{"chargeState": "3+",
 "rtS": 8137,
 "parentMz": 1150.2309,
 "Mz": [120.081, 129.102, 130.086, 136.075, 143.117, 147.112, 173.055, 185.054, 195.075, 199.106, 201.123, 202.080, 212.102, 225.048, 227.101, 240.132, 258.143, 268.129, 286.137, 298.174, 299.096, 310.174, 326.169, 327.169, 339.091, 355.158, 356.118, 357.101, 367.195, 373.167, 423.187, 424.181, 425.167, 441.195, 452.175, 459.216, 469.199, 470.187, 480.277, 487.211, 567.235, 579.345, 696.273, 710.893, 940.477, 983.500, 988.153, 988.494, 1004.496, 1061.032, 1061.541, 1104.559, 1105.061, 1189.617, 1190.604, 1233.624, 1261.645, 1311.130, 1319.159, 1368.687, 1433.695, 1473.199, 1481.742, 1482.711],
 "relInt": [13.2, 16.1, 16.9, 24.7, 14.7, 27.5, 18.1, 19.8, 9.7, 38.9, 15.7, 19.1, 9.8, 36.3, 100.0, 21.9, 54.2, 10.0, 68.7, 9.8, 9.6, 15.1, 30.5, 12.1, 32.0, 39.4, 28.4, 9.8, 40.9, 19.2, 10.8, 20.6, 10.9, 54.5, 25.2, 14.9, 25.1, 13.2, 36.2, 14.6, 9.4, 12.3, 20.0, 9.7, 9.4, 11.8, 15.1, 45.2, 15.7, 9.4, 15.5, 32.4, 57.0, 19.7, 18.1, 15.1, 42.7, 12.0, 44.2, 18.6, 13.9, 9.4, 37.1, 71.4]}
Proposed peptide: DGISNPEVDGSGISLENNTERPIAAGEFVLGYK - confident, 99%
Elemental formula: C149H234N40O54
Error: -2.5 ppm
Observed mass: 3447.671 Da
Residues whose order the peaks leave open: D1-G2, P6-E7, G10-S11, G12-I13, E16-E20, R21-A24, A25-F28
Labelled peaks:
120.081 Imm-F
129.102 y1-H2O
130.086 y1-NH3
136.075 Imm-Y
147.112 y1
173.055 b2
199.106 internal-PE-CO
201.123 internal-IS
202.080 internal-SN
212.102 internal-NP
227.101 internal-PE
258.143 a3
268.129 b3-H2O
286.137 b3
310.174 y2
326.169 internal-PEV
355.158 b4-H2O
367.195 y3
373.167 b4
441.195 internal-PEVD
459.216 a5
469.199 b5-H2O
470.187 b5-NH3
480.277 y4
487.211 b5
567.235 b6-NH3
579.345 y5
696.273 b7-NH3
710.893 y13²⁺
983.500 y9
1004.496 y18²⁺
1061.032 y19²⁺
1061.541 y19²⁺ iso1
1104.559 y20²⁺
1105.061 y20²⁺ iso1
1189.617 y22²⁺
1261.645 y24²⁺
1319.159 y25²⁺
1368.687 y26²⁺
1473.199 y28-NH3²⁺
1481.742 y28²⁺

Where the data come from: Digestion protease: trypsin. The measurements used Q Exactive as the mass spectrometer and HCD for fragmentation.